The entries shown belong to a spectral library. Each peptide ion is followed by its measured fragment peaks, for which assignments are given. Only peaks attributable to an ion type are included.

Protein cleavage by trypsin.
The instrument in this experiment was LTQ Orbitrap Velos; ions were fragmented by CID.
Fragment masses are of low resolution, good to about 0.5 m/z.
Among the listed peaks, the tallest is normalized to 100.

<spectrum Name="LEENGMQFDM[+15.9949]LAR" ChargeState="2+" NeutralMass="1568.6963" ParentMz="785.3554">
<mass_to_charge>243.2 246.1 359.2 486.3 506.2 525.3 526.2 527.3 543.3 621.3 622.3 657.2 664.4 674.3 675.4 729.0 776.6 802.3 896.5 897.5 931.4 932.5 933.3 949.5 1027.5 1028.5 1047.3 1064.4 1065.5 1084.5 1085.5 1198.5 1199.6 1310.6 1311.7 1324.7 1327.7 1328.6 1378.6 1395.6 1396.7</mass_to_charge>
<height>6 7 11 6 31 6 19 7 13 56 11 20 57 16 6 11 67 12 100 37 8 17 8 13 30 14 10 20 9 53 21 42 19 9 6 8 19 10 10 25 10</height>
<assignment>"b2" "y2" "y3" "b4" "y4" "b5-H2O" "b5-NH3" "b5-NH3 iso1" "b5" "y5" "y5 iso1" "b6-NH3" "y11^2" "b6" "b6 iso1" "y12^2" "prec-H2O^2" "b7" "y7" "y7 iso1" "b8-H2O" "b8-NH3" "b8-NH3 iso1" "b8" "y8" "y8 iso1" "b9-NH3" "b9" "b9 iso1" "y9" "y9 iso1" "y10" "y10 iso1" "y11-NH3" "y11-NH3 iso1" "b11" "y11" "y11 iso1" "b12-NH3" "b12" "b12 iso1"</assignment>
</spectrum>
Probability: 99%

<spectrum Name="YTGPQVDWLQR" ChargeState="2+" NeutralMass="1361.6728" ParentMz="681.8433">
<mass_to_charge>237.1 265.1 303.2 416.3 521.4 547.3 550.0 600.5 602.4 603.4 628.3 646.4 673.0 717.4 718.4 743.3 761.4 762.5 816.4 817.5 944.6 1041.6 1060.6 1098.6 1099.6 1188.7</mass_to_charge>
<height>4 4 9 13 44 5 100 26 30 5 8 16 69 72 21 5 10 4 28 10 6 11 5 34 19 6</height>
<assignment>"a2" "b2" "y2" "y3" "y8^2" "b5" "y9^2" "y10^2" "y4" "y4 iso1" "b6-H2O" "b6" "prec-H2O^2" "y5" "y5 iso1" "b7-H2O" "b7" "b7 iso1" "y6" "y6 iso1" "y7" "y8" "b9" "y9" "y9 iso1" "b10"</assignment>
</spectrum>
Probability: 99%

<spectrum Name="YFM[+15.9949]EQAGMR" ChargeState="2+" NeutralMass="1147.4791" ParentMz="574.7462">
<mass_to_charge>283.1 311.1 363.2 419.8 434.2 435.3 458.2 493.4 562.2 565.7 587.1 691.4 692.4 715.3 716.4 786.3 787.3 838.4 839.4</mass_to_charge>
<height>42 18 26 29 36 6 18 33 25 31 7 60 10 15 6 19 6 100 37</height>
<assignment>"a2" "b2" "y3" "y7^2" "y4" "y4 iso1" "b3" "y8^2" "y5" "prec-H2O^2" "b4" "y6" "y6 iso1" "b5" "b5 iso1" "b6" "b6 iso1" "y7" "y7 iso1"</assignment>
</spectrum>
Probability: 99%

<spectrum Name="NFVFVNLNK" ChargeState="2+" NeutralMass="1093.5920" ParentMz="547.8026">
<mass_to_charge>234.0 243.2 261.2 262.1 333.1 343.2 361.2 362.2 374.3 470.3 471.2 488.3 508.2 538.7 587.4 588.5 607.3 608.3 734.4 735.4 817.5 833.5 834.5 948.4</mass_to_charge>
<height>20 2 4 25 2 3 50 3 3 2 3 12 10 16 20 2 11 2 100 16 3 93 26 2</height>
<assignment>"a2" "y2-H2O" "y2" "b2" "a3" "b3-H2O" "b3" "b3 iso1" "y3" "y4-H2O" "y4-NH3" "y4" "b4" "prec-H2O^2" "y5" "y5 iso1" "b5" "b5 iso1" "y6" "y6 iso1" "b7-NH3" "y7" "b7" "b8"</assignment>
</spectrum>
Probability: 99%

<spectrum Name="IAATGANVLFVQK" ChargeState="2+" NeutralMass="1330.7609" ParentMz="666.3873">
<mass_to_charge>374.3 467.2 521.3 574.4 610.2 634.4 657.5 680.5 698.3 733.7 793.6 811.6 847.6 918.5 941.6 958.6 975.7 1057.6 1076.7 1130.7 1147.7 1185.7</mass_to_charge>
<height>15 9 72 39 19 42 100 8 18 11 18 42 28 28 17 21 48 22 23 11 18 13</height>
<assignment>"y3" "b6-H2O" "y4" "y11^2" "y12^2" "y5" "prec-H2O^2" "b8-H2O" "b8" "y6" "b9-H2O" "b9" "y7" "y8" "b10-NH3" "b10" "y9" "b11" "y10" "y11-NH3" "y11" "b12"</assignment>
</spectrum>
Probability: 99%